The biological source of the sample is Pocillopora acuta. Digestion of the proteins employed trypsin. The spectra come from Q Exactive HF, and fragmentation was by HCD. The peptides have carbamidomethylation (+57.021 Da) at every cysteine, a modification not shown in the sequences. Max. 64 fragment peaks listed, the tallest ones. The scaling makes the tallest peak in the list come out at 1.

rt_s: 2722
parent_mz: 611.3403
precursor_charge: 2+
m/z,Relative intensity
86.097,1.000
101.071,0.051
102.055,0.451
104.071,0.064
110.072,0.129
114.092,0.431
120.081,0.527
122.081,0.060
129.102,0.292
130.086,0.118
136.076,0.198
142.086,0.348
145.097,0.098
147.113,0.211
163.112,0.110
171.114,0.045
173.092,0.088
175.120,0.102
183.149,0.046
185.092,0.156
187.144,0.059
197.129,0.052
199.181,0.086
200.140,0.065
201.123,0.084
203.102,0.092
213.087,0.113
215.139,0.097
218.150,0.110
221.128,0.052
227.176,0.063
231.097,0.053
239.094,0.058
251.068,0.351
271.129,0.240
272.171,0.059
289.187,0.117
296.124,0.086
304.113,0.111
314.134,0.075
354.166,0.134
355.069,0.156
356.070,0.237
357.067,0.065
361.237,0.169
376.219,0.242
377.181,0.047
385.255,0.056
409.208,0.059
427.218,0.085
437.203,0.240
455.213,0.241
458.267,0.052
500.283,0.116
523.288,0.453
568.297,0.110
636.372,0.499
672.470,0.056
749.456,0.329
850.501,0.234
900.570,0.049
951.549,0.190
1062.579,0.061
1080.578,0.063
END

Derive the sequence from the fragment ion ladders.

The precursor's neutral mass is 1220.666 Da, given m/z 611.3403 and charge 2+.

Starting from water plus a proton (19.018), the y series reads from the C-terminus:
y1 147.113: +128.095 = K
y2 218.150: +71.037 = A
y3 289.187: +71.037 = A
y4 376.219: +87.032 = S
y5 523.288: +147.069 = F
y6 636.372: +113.084 = L/I
y7 749.456: +113.084 = L/I
y8 850.501: +101.045 = T
y9 951.549: +101.048 = T
Spacing between the final y ion and MH+: 270.12 = a gap that could be N + R

b ladder, starting at 1.007 for a proton, read from the N-terminus:
b1 142.086: +141.079 = V with the terminal +42.01
b2 271.129: +129.043 = E

Calculated mass 1220.665 Da; matched peptide [+42.0106]-VETTLIFSAAK. The steps do not tell L from I, so the letters chosen there are not shown by the ladders.

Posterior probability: 99%
Assigned peaks: Imm-L/I 86.10, Imm-F 120.08, y6 636.37, y5 523.29, Imm-E 102.06, a1 114.09, b1 142.09, y7 749.46, y1-H2O 129.10, y4 376.22, b4-H2O 455.21, b2 271.13, y8 850.50, y1 147.11, y9 951.55, internal TT-H2O 185.09, b3-H2O 354.17, y1-NH3 130.09, y3 289.19, internal ET-H2O 213.09, y2 218.15, b5-H2O 568.30, internal TL 215.14, internal TT 203.10, internal LI-CO 199.18, y2-NH3 201.12, y2-H2O 200.14, internal LI 227.18, y10-H2O 1062.58, internal TL-CO 187.14, internal ET 231.10, internal TL-H2O 197.13, internal FSAA 377.18